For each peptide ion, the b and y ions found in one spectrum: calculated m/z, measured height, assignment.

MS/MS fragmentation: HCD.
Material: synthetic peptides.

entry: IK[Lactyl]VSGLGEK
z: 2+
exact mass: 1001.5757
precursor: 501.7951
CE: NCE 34
m/e	INTENSITY [%]	ion
889.499	47	y(8)
689.383	100	y(7)
590.314	54	y(6)
557.329	3	b(5)
503.282	14	y(5)
446.261	4	y(4)
445.253	8	y(8)^2
413.276	4	b(3)
333.177	19	y(3)
314.207	31	b(2)
276.155	5	y(2)
147.113	12	y(1)

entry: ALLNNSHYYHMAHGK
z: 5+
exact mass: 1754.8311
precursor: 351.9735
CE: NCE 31
m/e	INTENSITY [%]	ion
1006.456	14	y(8)
843.393	3	y(7)
729.820	2	y(12)^2
680.330	9	y(6)
672.811	39	b(11)^2
672.799	39	y(11)^2
615.777	66	y(10)^2
572.261	36	y(9)^2
543.271	29	y(5)
524.577	21	y(13)^3
503.732	43	y(8)^2
486.883	74	y(12)^3
448.868	62	y(11)^3
412.230	27	y(4)
410.854	20	y(10)^3
341.193	36	y(3)
340.668	31	y(6)^2
272.139	18	y(5)^2
227.448	3	y(6)^3
204.134	20	y(2)
185.128	91	b(2)
147.113	100	y(1)

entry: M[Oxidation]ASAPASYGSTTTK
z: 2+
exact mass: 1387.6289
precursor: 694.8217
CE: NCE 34
m/e	INTENSITY [%]	ion
1241.601	4	y(13)
1170.564	23	y(12)
1083.532	21	y(11)
1012.495	100	y(10)
915.442	14	y(9)
844.405	23	y(8)
757.373	11	y(7)
594.309	14	y(6)
545.239	2	b(6)
537.288	5	y(5)
506.751	14	y(10)^2
450.256	4	y(4)
377.149	5	b(4)
349.208	4	y(3)
306.112	16	b(3)
248.160	3	y(2)
219.080	69	b(2)
147.113	4	y(1)

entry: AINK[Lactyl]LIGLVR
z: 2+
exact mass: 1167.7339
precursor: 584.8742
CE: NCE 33
m/e	INTENSITY [%]	ion
984.620	100	y(8)
870.577	39	y(7)
782.477	1	b(7)
725.456	1	b(6)
670.461	93	y(6)
612.372	5	b(5)
557.377	89	y(5)
549.356	1	y(9)^2
499.287	25	b(4)
492.814	6	y(8)^2
444.293	75	y(4)
435.792	3	y(7)^2
387.271	7	y(3)
299.171	12	b(3)
274.187	11	y(2)
185.128	21	b(2)
175.119	21	y(1)

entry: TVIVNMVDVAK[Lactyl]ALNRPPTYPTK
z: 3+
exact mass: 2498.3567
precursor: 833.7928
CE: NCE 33
m/e	INTENSITY [%]	ion
1742.944	14	y(15)
1627.917	5	y(14)
1528.848	22	y(13)
1457.811	21	y(12)
1257.695	39	y(11)
1186.658	24	y(10)
1150.128	14	y(20)^2
1093.586	22	y(19)^2
1073.574	21	y(9)
1044.051	34	y(18)^2
987.030	17	y(17)^2
959.531	10	y(8)
921.510	22	y(16)^2
871.975	25	y(15)^2
814.462	14	y(14)^2
803.430	28	y(7)
764.928	14	y(13)^2
729.409	7	y(12)^2
706.377	2	y(6)
658.359	3	b(6)
629.351	3	y(11)^2
593.833	1	y(10)^2
527.319	1	b(5)
508.277	10	y(4)
413.276	6	b(4)
345.213	43	y(3)
314.207	45	b(3)
248.160	6	y(2)
201.123	100	b(2)
147.113	10	y(1)